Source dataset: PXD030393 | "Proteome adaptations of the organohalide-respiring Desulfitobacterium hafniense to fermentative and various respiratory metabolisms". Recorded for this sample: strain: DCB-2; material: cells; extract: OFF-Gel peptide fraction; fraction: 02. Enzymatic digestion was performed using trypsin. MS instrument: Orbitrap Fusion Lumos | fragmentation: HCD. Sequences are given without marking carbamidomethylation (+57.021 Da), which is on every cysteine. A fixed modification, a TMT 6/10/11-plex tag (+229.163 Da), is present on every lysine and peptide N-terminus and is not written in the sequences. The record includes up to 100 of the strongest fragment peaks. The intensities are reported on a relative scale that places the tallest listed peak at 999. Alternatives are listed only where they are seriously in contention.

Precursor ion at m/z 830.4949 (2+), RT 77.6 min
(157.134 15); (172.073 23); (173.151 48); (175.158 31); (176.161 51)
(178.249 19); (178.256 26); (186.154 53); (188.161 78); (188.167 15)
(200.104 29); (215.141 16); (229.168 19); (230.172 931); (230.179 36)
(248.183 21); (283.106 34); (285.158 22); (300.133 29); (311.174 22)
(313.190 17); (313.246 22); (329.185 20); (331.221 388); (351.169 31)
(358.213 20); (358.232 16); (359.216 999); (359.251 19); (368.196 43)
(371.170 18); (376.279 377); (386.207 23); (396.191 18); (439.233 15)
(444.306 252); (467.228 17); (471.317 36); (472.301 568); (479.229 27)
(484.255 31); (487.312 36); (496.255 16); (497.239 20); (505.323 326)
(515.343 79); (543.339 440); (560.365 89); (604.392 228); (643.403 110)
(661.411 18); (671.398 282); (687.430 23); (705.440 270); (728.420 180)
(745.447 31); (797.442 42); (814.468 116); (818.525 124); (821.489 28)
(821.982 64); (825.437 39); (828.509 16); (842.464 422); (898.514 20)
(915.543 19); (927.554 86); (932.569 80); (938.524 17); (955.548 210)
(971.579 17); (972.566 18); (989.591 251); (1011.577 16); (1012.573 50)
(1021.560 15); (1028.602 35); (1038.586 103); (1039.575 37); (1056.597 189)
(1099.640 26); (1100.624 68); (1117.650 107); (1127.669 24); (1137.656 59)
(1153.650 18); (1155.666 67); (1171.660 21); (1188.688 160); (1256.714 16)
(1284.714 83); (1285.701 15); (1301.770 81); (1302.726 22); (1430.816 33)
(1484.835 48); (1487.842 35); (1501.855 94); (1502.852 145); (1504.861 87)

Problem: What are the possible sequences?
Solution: EIAQGNLTVEK (confidence 0.99)

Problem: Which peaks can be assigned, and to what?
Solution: {"int(GN)": 172.073, "int(AQ)": 200.104, "int(LT)": 215.141, "intact tag": 230.172, "int(GNL)": 285.158, "int(QGN)": 300.133, "int(NLT-H2O)": 311.174, "int(IAQ)": 313.190, "int(NLT)": 329.185, "a(1)+": 331.221, "b(1)+": 359.216, "y(1)-NH3+": 359.251, "int(AQGN)": 371.170, "y(1)+": 376.279, "int(GNLT)": 386.207, "a(2)+": 444.306, "b(2)+": 472.301, "y(2)-H2O+": 487.312, "y(2)+": 505.323, "a(3)+": 515.343, "b(3)+": 543.339, "y(3)+": 604.392, "a(4)+": 643.403, "b(4)+": 671.398, "y(4)-H2O+": 687.430, "y(4)+": 705.440, "b(5)+": 728.420, "a(6)+": 814.468, "y(5)+": 818.525, "parent-H2O++": 821.489, "parent-NH3++": 821.982, "b(6)-NH3+": 825.437, "b(6)+": 842.464, "y(6)-NH3+": 915.543, "a(7)+": 927.554, "y(6)+": 932.569, "b(7)-NH3+": 938.524, "b(7)+": 955.548, "y(7)-H2O+": 971.579, "y(7)-NH3+": 972.566, "y(7)+": 989.591, "a(8)+": 1028.602, "b(8)-H2O+": 1038.586, "b(8)-NH3+": 1039.575, "b(8)+": 1056.597, "y(8)-H2O+": 1099.640, "y(8)-NH3+": 1100.624, "y(8)+": 1117.650, "a(9)+": 1127.669, "b(9)-H2O+": 1137.656, "b(9)+": 1155.666, "y(9)-NH3+": 1171.660, "y(9)+": 1188.688, "a(10)+": 1256.714, "b(10)+": 1284.714, "y(10)+": 1301.770}

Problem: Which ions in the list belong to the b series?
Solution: b1, b2, b3, b4, b5, b6, b7, b8, b9 and b10.

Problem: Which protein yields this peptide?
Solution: Methyl-accepting chemotaxis sensory transducer (Dhaf_2112, B8FS10), residues 228 to 238.